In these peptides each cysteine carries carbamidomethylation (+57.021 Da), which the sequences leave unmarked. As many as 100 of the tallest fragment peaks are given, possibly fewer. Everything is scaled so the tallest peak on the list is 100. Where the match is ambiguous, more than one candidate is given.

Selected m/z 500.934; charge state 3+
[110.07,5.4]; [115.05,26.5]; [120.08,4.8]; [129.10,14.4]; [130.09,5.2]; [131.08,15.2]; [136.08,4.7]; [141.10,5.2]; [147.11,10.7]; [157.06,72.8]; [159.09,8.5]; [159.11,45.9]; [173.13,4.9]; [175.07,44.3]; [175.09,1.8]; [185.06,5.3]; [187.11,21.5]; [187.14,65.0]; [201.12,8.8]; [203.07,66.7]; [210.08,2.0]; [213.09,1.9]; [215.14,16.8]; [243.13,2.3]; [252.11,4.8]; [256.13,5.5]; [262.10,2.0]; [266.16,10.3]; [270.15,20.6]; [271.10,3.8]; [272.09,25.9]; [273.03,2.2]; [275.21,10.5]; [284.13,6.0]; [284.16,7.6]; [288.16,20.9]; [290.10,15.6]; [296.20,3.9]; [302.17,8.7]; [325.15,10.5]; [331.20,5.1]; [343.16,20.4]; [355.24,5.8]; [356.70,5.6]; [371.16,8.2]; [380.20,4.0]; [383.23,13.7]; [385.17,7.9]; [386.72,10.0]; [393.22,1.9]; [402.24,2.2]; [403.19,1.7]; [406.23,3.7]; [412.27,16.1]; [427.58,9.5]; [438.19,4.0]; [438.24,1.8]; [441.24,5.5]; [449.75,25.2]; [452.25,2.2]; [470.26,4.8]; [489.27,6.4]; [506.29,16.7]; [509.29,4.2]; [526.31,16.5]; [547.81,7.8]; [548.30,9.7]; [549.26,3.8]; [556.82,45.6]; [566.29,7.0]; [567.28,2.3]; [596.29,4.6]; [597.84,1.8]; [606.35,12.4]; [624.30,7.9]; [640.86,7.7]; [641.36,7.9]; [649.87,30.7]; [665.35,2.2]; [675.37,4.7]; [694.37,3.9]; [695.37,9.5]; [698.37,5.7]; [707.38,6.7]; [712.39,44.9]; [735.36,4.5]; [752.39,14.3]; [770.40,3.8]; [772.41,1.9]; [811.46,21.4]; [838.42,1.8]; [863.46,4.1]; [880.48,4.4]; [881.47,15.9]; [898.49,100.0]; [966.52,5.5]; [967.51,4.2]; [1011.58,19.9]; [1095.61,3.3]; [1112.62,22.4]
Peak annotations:
147.11: y1
275.21: y2
412.27: y3
526.31: y4
712.39: y5
356.70: y5++
811.46: y6
406.23: y6++
898.49: y7
449.75: y7++
1011.58: y8
506.29: y8++
1112.62: y9
556.82: y9++
606.35: y10++
649.87: y11++
707.38: y12++
203.07: b2
290.10: b3
129.10: y1-H2O
130.09: y1-NH3
509.29: y4-NH3
695.37: y5-NH3
880.48: y7-H2O
881.47: y7-NH3
441.24: y7-NH3++
547.81: y9-H2O++
548.30: y9-NH3++
640.86: y11-H2O++
641.36: y11-NH3++
698.37: y12-H2O++
185.06: b2-H2O
272.09: b3-H2O
371.16: b4-H2O
175.07: a2
262.10: a3
159.11: internal SV-CO
173.13: internal VT-CO
187.11: internal SV
187.14: internal TI-CO
201.12: internal VT
215.14: internal TI
252.11: internal NH
266.16: internal HK
270.15: internal SVT-H2O
284.16: internal TIS-H2O
288.16: internal SVT
302.17: internal TIS
380.20: internal NHK
403.19: internal DSVT
438.19: internal WNH
566.29: internal WNHK
110.07: imm(H)
159.09: imm(W)
Candidate peptides:
1. SDSVTISVWNHKK: 0.99
Molecular formula: C66H105N19O21
Monoisotopic mass: 1499.7732 Da
Bonds covered: 12 of 12
Protein match: E3 ubiquitin-protein ligase SMURF2 (SMURF2, Q9HAU4)
Position in protein: 72-84
Species: Homo sapiens
Observed mass: 1499.780 Da

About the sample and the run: The sample analysed here came from Homo sapiens. Digestion protease: trypsin. For these spectra the fragmentation method was HCD.